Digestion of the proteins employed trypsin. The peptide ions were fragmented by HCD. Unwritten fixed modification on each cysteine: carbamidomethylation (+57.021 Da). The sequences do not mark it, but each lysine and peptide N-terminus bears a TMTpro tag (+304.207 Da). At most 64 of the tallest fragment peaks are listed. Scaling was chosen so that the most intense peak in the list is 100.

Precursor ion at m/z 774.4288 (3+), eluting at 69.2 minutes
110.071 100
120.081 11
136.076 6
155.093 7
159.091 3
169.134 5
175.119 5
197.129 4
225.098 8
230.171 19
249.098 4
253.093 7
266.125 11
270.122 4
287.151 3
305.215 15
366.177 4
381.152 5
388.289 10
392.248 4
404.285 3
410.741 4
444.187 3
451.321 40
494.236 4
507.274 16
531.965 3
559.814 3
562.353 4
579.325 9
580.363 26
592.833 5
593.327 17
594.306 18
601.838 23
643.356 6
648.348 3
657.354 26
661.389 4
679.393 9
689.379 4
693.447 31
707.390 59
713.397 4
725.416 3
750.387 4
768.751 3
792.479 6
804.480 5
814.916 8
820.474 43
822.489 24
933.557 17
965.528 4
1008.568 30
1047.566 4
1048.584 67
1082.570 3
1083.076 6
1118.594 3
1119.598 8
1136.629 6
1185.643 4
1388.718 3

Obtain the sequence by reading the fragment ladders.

With a charge of 3+, the precursor at m/z 774.4288 amounts to 2320.265 Da as a neutral molecule.

y series | from C-terminus | start H2O + H+ (19.018):
y1 451.321: +432.303 = K(+304.21)
y2 580.363: +129.042 = E
y3 693.447: +113.084 = L/I
y4 822.489: +129.042 = E
y5 1008.568: +186.079 = W
y6 1136.629: +128.061 = Q
y8 1388.718: +252.089 = a gap (could be D + H, in either order)
The gap from the last y ion to the whole peptide (MH+) is 932.55, which corresponds to a gap of unknown composition

The b-ion series, read from the N-terminus, with a start of 1.007 (one proton):
b1 392.248: +391.241 = S with the terminal +304.21
b2 507.274: +115.026 = D
b3 594.306: +87.032 = S
b4 707.390: +113.084 = L/I
b5 820.474: +113.084 = L/I
b6 933.557: +113.083 = L/I
b7 1048.584: +115.027 = D
b8 1185.643: +137.059 = H

With a calculated mass of 2320.256 Da, SDSLILDHQWELEK is the matched peptide. Telling L from I takes more than these masses.

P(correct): 99%
Fragment assignments: 110.07 [imm. H] | 1048.58 [b7+] | 707.39 [b4+] | 820.47 [b5+] | 451.32 [y1+] | 693.45 [y3+] | 1008.57 [y5+] | 657.35 [b9++] | 580.36 [y2+] | 822.49 [y4+] | 594.31 [b3+] | 933.56 [b6+] | 593.33 [b8++] | 507.27 [b2+] | 305.22 [cleaved tag] | 266.13 [internal-HQ] | 679.39 [a4+] | 814.92 [b11++] | 1119.60 [y6-NH3+] | 225.10 [internal-DH-CO] | 253.09 [internal-DH] | 792.48 [a5+] | 1136.63 [y6+] | 381.15 [internal-DHQ] | 804.48 [y4-H2O+] | 1185.64 [b8+] | 494.24 [internal-LDHQ] | 562.35 [y2-H2O+] | 689.38 [b4-H2O+] | 392.25 [b1+] | 366.18 [internal-LDH] | 159.09 [imm. W] | 1388.72 [y8+] | 768.75 [p-NH3+++] | 559.81 [y6-H2O++] | 444.19 [internal-QWE] | 648.35 [b9-H2O++]